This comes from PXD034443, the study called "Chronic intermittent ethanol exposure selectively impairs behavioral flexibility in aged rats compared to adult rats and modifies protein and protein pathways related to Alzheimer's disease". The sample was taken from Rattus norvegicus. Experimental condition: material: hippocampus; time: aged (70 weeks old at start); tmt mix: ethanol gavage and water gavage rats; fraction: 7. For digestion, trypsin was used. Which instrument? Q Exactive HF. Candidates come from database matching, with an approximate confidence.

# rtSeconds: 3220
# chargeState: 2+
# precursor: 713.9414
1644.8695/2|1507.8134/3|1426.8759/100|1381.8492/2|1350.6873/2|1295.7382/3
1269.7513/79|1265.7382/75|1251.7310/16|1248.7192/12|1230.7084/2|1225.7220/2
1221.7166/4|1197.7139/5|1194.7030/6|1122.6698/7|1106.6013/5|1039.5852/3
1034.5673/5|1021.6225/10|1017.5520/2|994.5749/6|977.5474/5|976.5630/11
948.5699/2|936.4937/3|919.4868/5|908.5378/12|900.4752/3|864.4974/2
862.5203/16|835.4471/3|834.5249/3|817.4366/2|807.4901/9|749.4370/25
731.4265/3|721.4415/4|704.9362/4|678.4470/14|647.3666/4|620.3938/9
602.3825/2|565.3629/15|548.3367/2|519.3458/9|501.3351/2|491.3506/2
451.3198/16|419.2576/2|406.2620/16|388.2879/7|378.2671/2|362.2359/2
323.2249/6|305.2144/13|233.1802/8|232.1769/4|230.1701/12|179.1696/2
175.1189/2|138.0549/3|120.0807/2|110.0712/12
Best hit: (tmtpro)-TLTELNK(tmtpro) (prob. 99%)
Calculated monoisotopic mass: 1425.8688 Da
Explained intensity: 48%
Bond coverage: 6 of 6
Taxon: Rattus norvegicus
Neutral mass: 1425.868 Da
Order not shown by the fragments: none
Peak identities: cleaved tag at 305.2144; a1 at 378.2671; b1 at 406.2620; y1 at 451.3198; a2 at 491.3506; b2-H2O at 501.3351; b2 at 519.3458; y2-NH3 at 548.3367; y2 at 565.3629; b3-H2O at 602.3825; b3 at 620.3938; y3 at 678.4470; prec-H2O++ at 704.9362; a4 at 721.4415; b4-H2O at 731.4265; b4 at 749.4370; y4 at 807.4901; a5 at 834.5249; b5 at 862.5203; y5 at 908.5378; a6 at 948.5699; b6 at 976.5630; y6 at 1021.6225; prec at 1426.8759